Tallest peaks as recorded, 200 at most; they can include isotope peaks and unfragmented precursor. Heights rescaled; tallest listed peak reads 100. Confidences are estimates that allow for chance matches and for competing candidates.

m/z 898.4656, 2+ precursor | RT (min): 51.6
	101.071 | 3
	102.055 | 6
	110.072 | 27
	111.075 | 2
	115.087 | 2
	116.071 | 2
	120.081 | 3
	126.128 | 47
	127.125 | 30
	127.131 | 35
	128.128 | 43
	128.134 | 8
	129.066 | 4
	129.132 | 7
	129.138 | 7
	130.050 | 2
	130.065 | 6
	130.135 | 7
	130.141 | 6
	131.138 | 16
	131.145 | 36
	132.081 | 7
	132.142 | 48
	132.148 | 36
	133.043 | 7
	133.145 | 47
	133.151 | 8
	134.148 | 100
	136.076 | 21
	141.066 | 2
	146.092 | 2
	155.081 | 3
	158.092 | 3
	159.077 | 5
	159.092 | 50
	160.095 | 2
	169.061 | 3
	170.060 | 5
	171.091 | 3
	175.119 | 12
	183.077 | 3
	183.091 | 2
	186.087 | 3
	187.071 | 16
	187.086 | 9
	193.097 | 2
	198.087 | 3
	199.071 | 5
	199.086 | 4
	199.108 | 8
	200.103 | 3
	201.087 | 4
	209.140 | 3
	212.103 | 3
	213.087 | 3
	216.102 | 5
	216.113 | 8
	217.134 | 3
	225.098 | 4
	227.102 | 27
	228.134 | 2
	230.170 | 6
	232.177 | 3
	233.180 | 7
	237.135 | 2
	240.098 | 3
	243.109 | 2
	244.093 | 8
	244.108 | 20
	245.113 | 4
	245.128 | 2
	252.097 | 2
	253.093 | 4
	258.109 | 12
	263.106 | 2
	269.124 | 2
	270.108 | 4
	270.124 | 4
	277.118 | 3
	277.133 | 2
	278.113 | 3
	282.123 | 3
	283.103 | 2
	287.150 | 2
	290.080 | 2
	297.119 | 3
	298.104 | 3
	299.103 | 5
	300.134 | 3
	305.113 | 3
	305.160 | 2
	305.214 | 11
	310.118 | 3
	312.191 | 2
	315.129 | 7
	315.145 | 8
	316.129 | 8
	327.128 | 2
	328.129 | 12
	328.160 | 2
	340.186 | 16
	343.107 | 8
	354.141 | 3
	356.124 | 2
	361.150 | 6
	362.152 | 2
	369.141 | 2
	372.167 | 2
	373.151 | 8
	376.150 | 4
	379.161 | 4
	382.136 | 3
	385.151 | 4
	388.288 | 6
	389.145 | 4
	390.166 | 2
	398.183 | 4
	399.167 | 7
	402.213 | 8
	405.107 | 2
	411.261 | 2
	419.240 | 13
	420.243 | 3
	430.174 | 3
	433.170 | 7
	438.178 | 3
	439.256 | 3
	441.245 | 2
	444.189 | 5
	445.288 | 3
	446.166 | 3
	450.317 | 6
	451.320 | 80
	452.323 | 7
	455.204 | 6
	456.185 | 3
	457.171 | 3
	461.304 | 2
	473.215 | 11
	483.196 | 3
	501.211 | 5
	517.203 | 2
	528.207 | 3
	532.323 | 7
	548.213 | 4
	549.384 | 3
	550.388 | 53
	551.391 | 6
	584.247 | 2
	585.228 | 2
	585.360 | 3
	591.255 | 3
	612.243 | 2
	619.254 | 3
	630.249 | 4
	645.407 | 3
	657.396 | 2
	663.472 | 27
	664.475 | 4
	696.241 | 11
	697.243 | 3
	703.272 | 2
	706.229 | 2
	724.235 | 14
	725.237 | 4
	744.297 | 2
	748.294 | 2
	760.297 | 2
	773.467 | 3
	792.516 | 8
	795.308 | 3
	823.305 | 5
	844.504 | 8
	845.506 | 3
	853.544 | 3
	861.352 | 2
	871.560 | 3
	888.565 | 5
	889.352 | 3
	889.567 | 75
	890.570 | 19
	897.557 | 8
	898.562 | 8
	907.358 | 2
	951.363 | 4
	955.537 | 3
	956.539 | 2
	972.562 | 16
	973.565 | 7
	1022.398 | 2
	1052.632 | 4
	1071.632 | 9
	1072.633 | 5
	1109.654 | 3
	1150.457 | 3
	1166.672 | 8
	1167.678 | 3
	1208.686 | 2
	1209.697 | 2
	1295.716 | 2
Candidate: GEAGWEGGYPEIVK(+304.21), confident
Precursor error: +3.0 ppm | Matched intensity: 67% | Bond coverage: 12 of 13 | Order not shown by the fragments: G1-E2
Assigned peaks:
101.07  int. AG-28
102.06  E immonium
126.13  reporter ion
127.13  reporter ion
127.13  reporter ion
128.13  reporter ion
128.13  reporter ion
129.07  int. AG
129.13  reporter ion
129.14  reporter ion
130.14  reporter ion
130.14  reporter ion
131.14  reporter ion
131.15  reporter ion
132.14  reporter ion
132.15  reporter ion
133.15  reporter ion
133.15  reporter ion
134.15  reporter ion
136.08  Y immonium
159.08  a2
159.09  W immonium
160.10  W immonium M+1
169.06  b2-18
183.08  int. EA-18
187.07  b2
199.11  int. PE-28
201.09  int. EA
216.11  int. GW-28
227.10  int. PE
240.10  b3-18
244.09  int. EGG
244.11  int. GW
245.11  int. GW M+1
258.11  b3
278.11  int. GGY
297.12  b4-18
305.21  tag ion
315.13  b4
315.15  int. AGW
316.13  int. WE
340.19  int. PEI
373.15  int. GWE
390.17  int. YPE
430.17  int. GWEG
439.26  int. PEIV
444.19  int. EAGW
451.32  y1
452.32  y1 M+1
473.22  a5
483.20  b5-18
501.21  b5
550.39  y2
551.39  y2 M+1
612.24  b6-18
630.25  b6
663.47  y3
664.48  y3 M+1
744.30  b8
792.52  y4
871.56  y5-18
889.35  b9-18
889.57  y5
890.57  y5 M+1
907.36  b9
1052.63  y6
1109.65  y7
1166.67  y8
1167.68  y8 M+1
1295.72  y9

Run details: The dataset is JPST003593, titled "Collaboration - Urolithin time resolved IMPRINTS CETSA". The sample is from Homo sapiens. Sample details: strain: HEK293; material: cells; fraction: 2. The proteins underwent trypsin digestion. Mass spectrometer: Q Exactive. Fragmentation method: HCD.